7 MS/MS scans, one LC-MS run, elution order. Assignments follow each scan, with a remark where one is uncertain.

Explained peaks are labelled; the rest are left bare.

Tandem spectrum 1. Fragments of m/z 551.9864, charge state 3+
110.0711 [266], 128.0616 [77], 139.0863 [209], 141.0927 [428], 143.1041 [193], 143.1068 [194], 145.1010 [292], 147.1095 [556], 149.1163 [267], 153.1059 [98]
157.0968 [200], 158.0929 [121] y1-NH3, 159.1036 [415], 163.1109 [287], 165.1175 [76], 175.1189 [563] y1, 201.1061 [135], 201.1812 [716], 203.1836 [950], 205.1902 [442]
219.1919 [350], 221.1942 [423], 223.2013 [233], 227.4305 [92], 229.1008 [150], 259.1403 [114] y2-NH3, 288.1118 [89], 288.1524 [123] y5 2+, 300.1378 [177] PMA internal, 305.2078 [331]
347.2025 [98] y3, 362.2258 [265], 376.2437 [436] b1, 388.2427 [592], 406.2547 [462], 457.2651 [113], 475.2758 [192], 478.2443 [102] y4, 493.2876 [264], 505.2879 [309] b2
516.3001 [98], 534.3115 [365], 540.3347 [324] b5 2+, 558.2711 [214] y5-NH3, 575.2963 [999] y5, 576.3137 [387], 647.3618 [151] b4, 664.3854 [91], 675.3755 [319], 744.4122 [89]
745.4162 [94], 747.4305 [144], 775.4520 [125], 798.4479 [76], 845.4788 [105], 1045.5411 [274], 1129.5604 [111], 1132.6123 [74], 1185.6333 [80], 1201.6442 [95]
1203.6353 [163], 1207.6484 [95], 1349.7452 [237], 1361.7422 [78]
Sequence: [iTRAQ8plex]-AEAAK[iTRAQ8plex]PMATR (0.99)
Mass error: -7.2 ppm; Matched intensity: 23%; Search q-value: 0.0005; Order not fixed by the main ion series: A8-T9

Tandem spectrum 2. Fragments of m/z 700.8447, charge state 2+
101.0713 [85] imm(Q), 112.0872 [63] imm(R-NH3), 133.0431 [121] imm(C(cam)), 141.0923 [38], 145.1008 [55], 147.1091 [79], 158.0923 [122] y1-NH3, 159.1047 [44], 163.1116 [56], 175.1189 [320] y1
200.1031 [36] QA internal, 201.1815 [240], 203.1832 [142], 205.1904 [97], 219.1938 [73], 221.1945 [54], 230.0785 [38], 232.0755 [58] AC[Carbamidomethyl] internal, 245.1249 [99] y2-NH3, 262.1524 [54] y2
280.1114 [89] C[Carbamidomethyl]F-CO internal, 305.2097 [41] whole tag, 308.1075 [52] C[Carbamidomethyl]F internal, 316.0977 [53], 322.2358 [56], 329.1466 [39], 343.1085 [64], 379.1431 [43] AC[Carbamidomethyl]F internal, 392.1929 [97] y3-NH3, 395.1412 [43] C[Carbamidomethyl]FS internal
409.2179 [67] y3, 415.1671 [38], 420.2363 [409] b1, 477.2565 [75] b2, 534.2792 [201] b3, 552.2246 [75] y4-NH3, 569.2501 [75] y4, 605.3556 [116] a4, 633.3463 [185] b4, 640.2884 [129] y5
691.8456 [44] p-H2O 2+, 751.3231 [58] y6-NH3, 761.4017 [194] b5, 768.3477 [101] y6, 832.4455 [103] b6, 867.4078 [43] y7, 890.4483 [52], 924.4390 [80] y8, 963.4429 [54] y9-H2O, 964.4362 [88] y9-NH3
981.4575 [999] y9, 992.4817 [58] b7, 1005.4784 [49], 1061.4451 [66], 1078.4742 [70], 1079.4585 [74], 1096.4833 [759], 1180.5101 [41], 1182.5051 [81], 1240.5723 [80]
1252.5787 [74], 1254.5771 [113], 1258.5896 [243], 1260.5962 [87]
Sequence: [iTRAQ8plex]-DGGVQAC[Carbamidomethyl]FSR (0.99)
Mass error: -5.2 ppm; Matched intensity: 60%; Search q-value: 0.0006; Order not fixed by the main ion series: none

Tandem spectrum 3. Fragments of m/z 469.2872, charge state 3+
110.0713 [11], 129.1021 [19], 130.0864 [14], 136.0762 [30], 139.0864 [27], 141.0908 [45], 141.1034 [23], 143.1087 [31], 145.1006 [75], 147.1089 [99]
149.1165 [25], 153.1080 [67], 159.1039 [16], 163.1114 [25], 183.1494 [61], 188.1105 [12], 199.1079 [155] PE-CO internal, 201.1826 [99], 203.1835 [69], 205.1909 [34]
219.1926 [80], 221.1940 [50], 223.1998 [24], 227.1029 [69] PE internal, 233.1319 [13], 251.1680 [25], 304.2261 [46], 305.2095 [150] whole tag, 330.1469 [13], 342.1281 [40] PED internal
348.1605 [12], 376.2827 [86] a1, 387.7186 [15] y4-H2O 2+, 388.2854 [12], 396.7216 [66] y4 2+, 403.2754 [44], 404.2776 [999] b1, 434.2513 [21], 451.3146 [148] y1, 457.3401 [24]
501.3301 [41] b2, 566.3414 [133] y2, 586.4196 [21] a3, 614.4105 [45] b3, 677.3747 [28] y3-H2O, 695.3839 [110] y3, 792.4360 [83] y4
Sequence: [iTRAQ8plex]-VPIPEDK[iTRAQ8plex] (0.99)
Mass error: -2.9 ppm; Matched intensity: 66%; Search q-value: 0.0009; Order not fixed by the main ion series: none

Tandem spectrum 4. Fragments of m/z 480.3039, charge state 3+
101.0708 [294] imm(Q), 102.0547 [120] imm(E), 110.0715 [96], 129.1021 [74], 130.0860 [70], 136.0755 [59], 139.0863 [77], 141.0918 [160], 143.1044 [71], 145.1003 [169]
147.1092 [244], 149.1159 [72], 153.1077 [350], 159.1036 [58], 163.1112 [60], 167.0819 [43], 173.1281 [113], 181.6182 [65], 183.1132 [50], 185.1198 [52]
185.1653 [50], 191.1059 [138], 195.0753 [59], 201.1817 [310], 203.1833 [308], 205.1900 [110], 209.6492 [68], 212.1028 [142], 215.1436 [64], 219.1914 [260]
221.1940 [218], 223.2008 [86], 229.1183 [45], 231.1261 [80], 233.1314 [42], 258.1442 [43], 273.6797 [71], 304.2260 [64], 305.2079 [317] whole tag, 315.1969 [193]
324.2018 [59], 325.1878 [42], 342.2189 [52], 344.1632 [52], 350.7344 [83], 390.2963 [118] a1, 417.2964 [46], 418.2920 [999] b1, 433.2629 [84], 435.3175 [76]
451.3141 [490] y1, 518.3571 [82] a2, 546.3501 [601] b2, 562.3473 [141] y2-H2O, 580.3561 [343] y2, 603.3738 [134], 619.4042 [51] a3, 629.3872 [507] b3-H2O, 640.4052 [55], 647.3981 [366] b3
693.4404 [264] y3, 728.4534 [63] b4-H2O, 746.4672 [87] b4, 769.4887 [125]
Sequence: [iTRAQ8plex]-LQTVLEK[iTRAQ8plex] (0.99)
Mass error: -8.2 ppm; Matched intensity: 49%; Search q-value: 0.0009; Order not fixed by the main ion series: none

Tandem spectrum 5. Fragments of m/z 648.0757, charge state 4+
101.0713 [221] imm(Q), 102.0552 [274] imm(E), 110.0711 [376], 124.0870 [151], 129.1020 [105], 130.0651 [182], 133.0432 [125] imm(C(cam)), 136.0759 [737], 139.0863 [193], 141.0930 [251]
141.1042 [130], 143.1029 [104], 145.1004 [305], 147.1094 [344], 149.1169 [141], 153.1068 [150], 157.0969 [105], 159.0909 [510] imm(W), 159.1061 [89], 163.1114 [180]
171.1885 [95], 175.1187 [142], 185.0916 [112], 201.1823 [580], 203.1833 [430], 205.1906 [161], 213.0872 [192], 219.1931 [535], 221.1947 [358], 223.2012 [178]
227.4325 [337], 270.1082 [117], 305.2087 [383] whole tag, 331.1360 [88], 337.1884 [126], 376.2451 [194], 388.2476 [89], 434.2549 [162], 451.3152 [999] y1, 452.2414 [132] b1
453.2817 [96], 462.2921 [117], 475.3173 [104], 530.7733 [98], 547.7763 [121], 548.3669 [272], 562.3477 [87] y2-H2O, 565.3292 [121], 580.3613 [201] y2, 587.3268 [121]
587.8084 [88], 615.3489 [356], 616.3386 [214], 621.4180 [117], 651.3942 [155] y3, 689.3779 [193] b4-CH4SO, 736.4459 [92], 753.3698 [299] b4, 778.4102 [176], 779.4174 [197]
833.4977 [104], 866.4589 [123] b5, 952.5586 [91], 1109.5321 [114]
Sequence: [iTRAQ8plex]-M[Oxidation]VSDINNAWGC[Carbamidomethyl]LEQAEK[iTRAQ8plex] (0.90)
Mass error: -3.4 ppm; Matched intensity: 27%; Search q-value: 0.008; Order not fixed by the main ion series: V2-D4, N6-Q14

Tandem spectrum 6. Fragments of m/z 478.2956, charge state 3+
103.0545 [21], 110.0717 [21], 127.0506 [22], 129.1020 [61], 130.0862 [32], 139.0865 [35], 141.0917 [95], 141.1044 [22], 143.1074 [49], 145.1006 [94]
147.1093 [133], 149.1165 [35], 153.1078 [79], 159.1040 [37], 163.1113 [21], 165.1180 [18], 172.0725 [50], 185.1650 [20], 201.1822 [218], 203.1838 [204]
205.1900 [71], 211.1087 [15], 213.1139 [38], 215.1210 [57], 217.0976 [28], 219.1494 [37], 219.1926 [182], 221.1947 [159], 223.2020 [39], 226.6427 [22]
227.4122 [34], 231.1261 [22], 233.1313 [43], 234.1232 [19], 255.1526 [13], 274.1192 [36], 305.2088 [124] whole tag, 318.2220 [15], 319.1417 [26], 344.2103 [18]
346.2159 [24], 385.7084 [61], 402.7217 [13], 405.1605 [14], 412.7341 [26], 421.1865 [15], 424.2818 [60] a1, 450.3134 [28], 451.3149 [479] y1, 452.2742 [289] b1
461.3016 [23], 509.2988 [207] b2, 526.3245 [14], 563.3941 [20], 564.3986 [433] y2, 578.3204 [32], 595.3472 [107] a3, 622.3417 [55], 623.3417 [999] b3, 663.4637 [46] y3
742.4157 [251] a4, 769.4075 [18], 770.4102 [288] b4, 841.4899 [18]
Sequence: [iTRAQ8plex]-FGNFVLK[iTRAQ8plex] (0.99)
Mass error: -3.5 ppm; Matched intensity: 57%; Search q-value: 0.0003; Order not fixed by the main ion series: none

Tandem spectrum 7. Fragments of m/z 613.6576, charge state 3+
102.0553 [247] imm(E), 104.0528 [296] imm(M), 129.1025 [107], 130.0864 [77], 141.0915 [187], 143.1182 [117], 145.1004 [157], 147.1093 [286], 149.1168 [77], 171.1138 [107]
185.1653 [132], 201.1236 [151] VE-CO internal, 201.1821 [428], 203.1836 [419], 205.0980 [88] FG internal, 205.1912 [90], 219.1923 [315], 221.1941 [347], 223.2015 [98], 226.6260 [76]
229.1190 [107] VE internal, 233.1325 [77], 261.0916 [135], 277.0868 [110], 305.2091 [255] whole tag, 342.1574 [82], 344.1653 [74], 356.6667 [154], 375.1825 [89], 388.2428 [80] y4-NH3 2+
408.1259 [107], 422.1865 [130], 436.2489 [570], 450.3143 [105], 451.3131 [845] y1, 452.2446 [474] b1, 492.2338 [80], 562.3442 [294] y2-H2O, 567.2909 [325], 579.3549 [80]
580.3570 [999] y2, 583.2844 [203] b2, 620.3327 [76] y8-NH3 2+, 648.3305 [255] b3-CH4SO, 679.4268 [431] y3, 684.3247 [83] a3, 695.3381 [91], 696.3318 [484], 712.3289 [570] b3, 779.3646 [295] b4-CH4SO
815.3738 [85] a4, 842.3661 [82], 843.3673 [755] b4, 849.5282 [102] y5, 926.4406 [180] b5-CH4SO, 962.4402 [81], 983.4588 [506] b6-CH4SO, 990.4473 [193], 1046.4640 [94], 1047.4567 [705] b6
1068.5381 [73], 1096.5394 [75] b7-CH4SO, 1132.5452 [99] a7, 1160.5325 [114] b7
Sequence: [iTRAQ8plex]-M[Oxidation]MEMFGLVEK[iTRAQ8plex] (0.65) / [iTRAQ8plex]-MM[Oxidation]EMFGLVEK[iTRAQ8plex] (0.30) / [iTRAQ8plex]-MMEM[Oxidation]FGLVEK[iTRAQ8plex] (0.05)
The doubt is over which residue is modified.

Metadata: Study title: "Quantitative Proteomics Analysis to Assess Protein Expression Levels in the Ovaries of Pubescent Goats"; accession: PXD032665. The sample comes from Capra hircus. Sample details: strain: Anhui white goat; material: ovary; itraq mix: prepubertal and pubertal ovaries. Protease used: trypsin. Instrument of acquisition: Q Exactive HF.